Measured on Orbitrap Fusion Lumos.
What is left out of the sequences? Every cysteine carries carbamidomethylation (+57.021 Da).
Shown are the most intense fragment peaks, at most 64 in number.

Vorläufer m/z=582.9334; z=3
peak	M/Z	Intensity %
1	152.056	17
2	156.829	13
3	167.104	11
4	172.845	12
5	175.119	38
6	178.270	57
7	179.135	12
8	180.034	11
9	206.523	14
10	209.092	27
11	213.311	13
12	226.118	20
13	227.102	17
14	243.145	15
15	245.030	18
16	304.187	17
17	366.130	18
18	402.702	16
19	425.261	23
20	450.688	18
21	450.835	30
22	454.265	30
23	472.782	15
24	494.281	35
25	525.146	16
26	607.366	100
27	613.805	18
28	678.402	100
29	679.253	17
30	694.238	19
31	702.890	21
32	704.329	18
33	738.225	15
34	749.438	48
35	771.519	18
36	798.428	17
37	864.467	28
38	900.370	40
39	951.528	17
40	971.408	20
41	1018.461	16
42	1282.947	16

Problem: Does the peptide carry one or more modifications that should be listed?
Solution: Yes, it has phosphorylation on S11.

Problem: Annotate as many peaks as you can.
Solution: 175.119: y1, 226.118: b2-NH3, 243.145: b2, 304.187: y5-H3PO4++, 366.130: int(SYD), 425.261: y3, 450.688: b7++, 494.281: y4-H3PO4, 607.366: y5-H3PO4, 678.402: y6-H3PO4, 749.438: y7-H3PO4, 864.467: y8-H3PO4, 900.370: b7, 971.408: b8

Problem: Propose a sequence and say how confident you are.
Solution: NKYESYDAALS[Phospho]LHR 99%

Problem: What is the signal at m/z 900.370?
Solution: You are looking at b7 at m/z 900.370, which corresponds to the first 7 residues (NKYESYD), charge 1+.

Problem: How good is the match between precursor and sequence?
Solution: We calculate m/z 582.9331, so the error is +0.5 ppm.

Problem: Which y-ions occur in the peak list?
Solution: y1 and y3.

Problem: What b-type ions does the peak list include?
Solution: b2, b7 and b8.